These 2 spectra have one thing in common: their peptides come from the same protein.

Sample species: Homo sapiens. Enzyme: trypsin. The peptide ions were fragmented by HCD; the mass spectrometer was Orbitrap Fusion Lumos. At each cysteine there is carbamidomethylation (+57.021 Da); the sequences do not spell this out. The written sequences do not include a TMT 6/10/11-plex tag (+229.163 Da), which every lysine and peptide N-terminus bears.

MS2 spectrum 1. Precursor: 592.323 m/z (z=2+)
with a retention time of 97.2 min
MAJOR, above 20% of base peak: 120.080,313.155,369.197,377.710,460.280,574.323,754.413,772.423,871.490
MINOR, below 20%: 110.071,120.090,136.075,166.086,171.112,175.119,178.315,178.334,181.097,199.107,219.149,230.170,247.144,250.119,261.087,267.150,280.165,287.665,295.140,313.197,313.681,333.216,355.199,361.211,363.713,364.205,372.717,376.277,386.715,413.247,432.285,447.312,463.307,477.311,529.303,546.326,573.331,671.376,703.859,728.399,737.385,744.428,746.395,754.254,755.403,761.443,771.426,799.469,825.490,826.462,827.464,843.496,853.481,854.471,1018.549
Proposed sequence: MVNPTVFF (firm)
Peak identities: immonium F at 120.080 | y1 at 166.086 | PT-CO internal at 171.112 | PT-H2O internal at 181.097 | PT internal at 199.107 | VF-CO internal at 219.149 | whole tag at 230.170 | VF internal at 247.144 | y2 at 313.155 | a1 at 333.216 | b1 at 361.211 | a2 at 432.285 | b2 at 460.280 | a3 at 546.326 | b3 at 574.323 | b4 at 671.376 | a5 at 744.428 | b5-H2O at 754.413 | b5-NH3 at 755.403 | b5 at 772.423 | a6 at 843.496 | b6-H2O at 853.481 | b6-NH3 at 854.471 | b6 at 871.490

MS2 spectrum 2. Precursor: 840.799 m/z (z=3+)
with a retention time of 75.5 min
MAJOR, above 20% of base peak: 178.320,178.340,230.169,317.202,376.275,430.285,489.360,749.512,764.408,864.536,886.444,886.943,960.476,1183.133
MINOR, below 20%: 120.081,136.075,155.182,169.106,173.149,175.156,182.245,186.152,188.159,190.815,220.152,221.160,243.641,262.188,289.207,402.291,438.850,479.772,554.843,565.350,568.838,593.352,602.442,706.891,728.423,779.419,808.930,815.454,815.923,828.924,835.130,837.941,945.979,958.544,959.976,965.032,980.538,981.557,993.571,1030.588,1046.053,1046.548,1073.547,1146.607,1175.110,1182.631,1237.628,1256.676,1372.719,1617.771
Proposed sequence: SIYGEKFEDEN[Deamidated]FILK (firm)
Peak identities: immonium F at 120.081 | immonium Y at 136.075 | whole tag at 230.169 | a1 at 289.207 | b1 at 317.202 | y1 at 376.275 | a2 at 402.291 | b2 at 430.285 | y2 at 489.360 | a3 at 565.350 | b6++ at 568.838 | b3 at 593.352 | y3 at 602.442 | b8++ at 706.891 | y4 at 749.512 | b9++ at 764.408 | b5 at 779.419 | b10++ at 828.924 | p-NH3+++ at 835.130 | y5 at 864.536 | b11++ at 886.444 | b11++ isotope at 886.943 | b12++ at 959.976 | b12++ isotope at 960.476 | y6 at 993.571 | y13++ at 1046.053 | y13++ isotope at 1046.548

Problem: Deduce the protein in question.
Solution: Peptidyl-prolyl cis-trans isomerase A (PPIA, P62937).

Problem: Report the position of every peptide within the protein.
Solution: MVNPTVFF (1-8), SIYGEKFEDENFILK (77-91).

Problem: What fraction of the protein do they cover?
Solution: 23 out of 165 residues (14%).